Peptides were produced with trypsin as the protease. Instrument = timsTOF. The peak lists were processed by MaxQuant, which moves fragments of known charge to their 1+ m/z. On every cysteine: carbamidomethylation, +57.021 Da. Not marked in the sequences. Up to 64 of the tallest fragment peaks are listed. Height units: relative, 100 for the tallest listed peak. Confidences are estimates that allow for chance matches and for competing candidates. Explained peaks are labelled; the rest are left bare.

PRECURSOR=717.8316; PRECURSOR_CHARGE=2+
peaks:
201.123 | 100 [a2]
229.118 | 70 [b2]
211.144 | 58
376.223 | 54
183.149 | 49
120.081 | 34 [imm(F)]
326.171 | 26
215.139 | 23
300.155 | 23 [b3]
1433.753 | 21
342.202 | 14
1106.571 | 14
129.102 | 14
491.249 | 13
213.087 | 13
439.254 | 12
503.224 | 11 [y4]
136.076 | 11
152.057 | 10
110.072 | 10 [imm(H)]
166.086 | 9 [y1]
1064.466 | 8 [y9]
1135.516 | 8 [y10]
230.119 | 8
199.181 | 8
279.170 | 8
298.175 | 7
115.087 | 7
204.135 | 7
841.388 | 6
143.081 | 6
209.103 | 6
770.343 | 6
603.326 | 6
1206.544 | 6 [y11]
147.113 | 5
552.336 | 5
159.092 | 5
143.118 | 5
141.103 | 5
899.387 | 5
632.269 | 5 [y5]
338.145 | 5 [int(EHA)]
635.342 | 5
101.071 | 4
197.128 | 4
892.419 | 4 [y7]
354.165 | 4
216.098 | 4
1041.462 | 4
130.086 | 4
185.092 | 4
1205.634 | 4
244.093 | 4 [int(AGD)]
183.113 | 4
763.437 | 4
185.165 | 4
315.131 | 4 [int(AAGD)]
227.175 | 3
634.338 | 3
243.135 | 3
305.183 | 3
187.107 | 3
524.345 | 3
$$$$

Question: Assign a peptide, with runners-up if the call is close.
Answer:
#1 DIAAGDFIEHAEF: very strong

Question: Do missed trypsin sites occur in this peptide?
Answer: Count: 0.

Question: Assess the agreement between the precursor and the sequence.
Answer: The deviation from the calculated m/z of 717.8304 is +1.6 ppm.